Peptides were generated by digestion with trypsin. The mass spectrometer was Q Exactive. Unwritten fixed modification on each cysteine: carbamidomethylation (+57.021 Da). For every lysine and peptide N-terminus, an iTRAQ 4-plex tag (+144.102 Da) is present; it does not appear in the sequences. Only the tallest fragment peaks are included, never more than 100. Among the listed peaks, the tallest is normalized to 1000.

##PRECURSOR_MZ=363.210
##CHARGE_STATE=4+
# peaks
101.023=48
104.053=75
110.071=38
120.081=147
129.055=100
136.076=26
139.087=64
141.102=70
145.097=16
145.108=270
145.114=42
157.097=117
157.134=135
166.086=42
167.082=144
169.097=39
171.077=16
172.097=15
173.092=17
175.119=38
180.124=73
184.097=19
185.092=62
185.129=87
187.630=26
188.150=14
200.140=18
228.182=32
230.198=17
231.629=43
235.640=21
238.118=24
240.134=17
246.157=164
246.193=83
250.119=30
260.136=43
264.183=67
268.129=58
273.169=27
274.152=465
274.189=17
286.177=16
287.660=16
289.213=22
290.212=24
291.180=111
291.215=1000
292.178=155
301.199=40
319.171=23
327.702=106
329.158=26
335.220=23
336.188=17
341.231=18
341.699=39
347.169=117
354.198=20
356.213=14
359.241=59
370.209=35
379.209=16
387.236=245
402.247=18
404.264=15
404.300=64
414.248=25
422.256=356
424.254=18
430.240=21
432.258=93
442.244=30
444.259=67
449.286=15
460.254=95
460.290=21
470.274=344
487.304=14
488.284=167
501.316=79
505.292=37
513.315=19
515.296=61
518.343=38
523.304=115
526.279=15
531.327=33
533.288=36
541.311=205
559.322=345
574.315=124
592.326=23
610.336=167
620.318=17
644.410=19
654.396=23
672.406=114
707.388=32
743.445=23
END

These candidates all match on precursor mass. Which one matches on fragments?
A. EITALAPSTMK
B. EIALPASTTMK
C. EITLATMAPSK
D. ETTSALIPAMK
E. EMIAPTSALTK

A, namely EITALAPSTMK.

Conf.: almost certain
Fragment ions: 104.053 is imm M, 141.102 is internal AP-CO, 145.097 is internal TA-CO, 145.108 is whole tag, 157.097 is internal PS-CO, 157.134 is internal AL-CO, 167.082 is internal PS-H2O, 169.097 is internal AP, 173.092 is internal TA, 185.092 is internal PS, 185.129 is internal AL, 246.157 is a1, 274.152 is b1, 274.189 is y1-NH3, 286.177 is internal ITA, 291.215 is y1, 354.198 is y5(2+), 359.241 is a2, 387.236 is b2, 422.256 is y2, 460.290 is a3, 470.274 is b3-H2O, 488.284 is b3, 505.292 is y3-H2O, 523.304 is y3, 531.327 is a4, 541.311 is b4-H2O, 559.322 is b4, 592.326 is y4-H2O, 610.336 is y4, 644.410 is a5, 654.396 is b5-H2O, 672.406 is b5, 707.388 is y5, 743.445 is b6